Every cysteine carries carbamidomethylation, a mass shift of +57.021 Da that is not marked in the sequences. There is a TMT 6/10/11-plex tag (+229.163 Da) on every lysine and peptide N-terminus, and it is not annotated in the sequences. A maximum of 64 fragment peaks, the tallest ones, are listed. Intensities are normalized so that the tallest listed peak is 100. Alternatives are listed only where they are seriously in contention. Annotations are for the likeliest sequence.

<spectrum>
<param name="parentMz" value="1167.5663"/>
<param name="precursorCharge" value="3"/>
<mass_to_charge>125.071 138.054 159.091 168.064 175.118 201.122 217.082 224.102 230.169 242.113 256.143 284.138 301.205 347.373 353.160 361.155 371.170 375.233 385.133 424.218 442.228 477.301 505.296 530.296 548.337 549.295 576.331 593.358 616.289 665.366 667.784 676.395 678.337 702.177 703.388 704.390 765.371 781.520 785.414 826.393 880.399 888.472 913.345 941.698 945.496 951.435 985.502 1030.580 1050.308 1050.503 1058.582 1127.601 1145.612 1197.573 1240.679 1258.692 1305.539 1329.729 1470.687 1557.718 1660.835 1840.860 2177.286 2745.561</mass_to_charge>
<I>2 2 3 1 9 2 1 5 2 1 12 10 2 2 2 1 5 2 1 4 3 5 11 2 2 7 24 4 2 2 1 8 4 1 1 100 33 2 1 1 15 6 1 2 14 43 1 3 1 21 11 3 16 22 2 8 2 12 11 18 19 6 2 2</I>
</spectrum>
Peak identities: immonium W at 159.091, y1 at 175.118, LS internal at 201.122, SE internal at 217.082, PSG-H2O internal at 224.102, cleaved tag at 230.169, PSG internal at 242.113, PW-CO internal at 256.143, PW internal at 284.138, b1 at 301.205, PWS-H2O internal at 353.160, SCL internal at 361.155, PWS internal at 371.170, y3 at 375.233, PSGLS internal at 442.228, a3 at 477.301, b3 at 505.296, a4 at 548.337, y5 at 549.295, b4 at 576.331, a5 at 676.395, y6 at 678.337, b5 at 704.390, y7 at 765.371, y8 at 880.399, b7 at 888.472, b8 at 945.496, y9 at 951.435, a9 at 1030.580, y10 at 1050.503, b9 at 1058.582, b10-H2O at 1127.601, b10 at 1145.612, y11 at 1197.573, b11-H2O at 1240.679, b11 at 1258.692, b12 at 1329.729, y13 at 1470.687, y14 at 1557.718, b15 at 1660.835, y16 at 1840.860
Top candidate: AGFAQPSGLSLASEDPWSCLFVADSESSTVR (firm, 99%)
Modifications: only the fixed ones
Molecular formula: C150[13C]4H235N38[15N]O52S
Theoretical neutral mass: 3499.6769 Da
Matched intensity: 92%
Cleavages seen: 22 of 30
Source protein: NHL repeat-containing protein 2 (NHLRC2, Q8NBF2)
Protein positions: 407-437
Species: Homo sapiens
Measured neutral mass: 3499.677 Da

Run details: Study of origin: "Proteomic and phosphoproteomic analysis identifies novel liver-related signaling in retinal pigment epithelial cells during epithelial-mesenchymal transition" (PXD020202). Taxon: Homo sapiens. Sample details: strain: hiPSC-derived retinal pigment epithelium (from IMR-90 fibroblast iPSCs); material: cells. Proteolytic enzyme: trypsin. MS used: Q Exactive. The software merged each recognised isotope cluster into one peak at charge 1.